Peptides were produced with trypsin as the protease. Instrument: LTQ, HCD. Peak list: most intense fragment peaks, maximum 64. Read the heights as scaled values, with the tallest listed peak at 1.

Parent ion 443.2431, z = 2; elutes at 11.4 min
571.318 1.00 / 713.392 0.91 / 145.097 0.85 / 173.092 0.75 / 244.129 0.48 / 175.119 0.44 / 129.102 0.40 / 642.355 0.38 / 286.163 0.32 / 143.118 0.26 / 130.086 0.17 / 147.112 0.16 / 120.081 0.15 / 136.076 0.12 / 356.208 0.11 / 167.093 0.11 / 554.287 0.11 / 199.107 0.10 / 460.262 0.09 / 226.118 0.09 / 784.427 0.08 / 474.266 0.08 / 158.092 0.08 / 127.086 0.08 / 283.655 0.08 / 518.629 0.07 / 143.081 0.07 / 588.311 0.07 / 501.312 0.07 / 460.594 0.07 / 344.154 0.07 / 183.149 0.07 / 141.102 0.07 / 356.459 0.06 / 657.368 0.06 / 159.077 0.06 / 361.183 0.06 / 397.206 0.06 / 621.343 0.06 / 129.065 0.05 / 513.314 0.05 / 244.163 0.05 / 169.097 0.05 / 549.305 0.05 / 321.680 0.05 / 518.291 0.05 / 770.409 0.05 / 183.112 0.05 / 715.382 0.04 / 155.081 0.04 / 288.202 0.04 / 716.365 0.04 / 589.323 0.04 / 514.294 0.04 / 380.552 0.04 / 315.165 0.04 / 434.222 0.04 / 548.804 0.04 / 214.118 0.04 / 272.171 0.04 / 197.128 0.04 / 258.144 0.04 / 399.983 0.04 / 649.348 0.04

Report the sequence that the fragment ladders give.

For precursor m/z 443.2431 and charge 2+: neutral mass 884.472 Da.

y series | from C-terminus | start H2O + H+ (19.018):
y1 175.119: +156.101 = R
y2 361.183: +186.064 = E(+57.02)
y3 474.266: +113.083 = L/I
y4 571.318: +97.052 = P
y5 642.355: +71.037 = A
y6 713.392: +71.037 = A
y7 784.427: +71.035 = A
The last y ion falls 101.05 short of MH+, which corresponds to T

b ladder from the N-terminus, baseline proton = 1.007:
b2 173.092: +172.085 = a gap that fits A + T (order open)
b3 244.129: +71.037 = A
b4 315.165: +71.036 = A

Matched to TAAAPIE[Carbamidomethyl]R, 884.472 Da calc. Note that the steps do not separate L from I.

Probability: 90%
Matched peaks:
m/z 141.10: internal-AP-CO
m/z 143.08: internal-AA
m/z 145.10: a2
m/z 155.08: b2-H2O
m/z 158.09: y1-NH3
m/z 169.10: internal-AP
m/z 173.09: b2
m/z 175.12: y1
m/z 214.12: internal-AAA
m/z 226.12: b3-H2O
m/z 244.13: b3
m/z 286.16: y4++
m/z 315.17: b4
m/z 321.68: y5++
m/z 344.15: y2-NH3
m/z 361.18: y2
m/z 397.21: internal-PIE[Carbamidomethyl]
m/z 474.27: y3
m/z 554.29: y4-NH3
m/z 571.32: y4
m/z 642.36: y5
m/z 713.39: y6
m/z 784.43: y7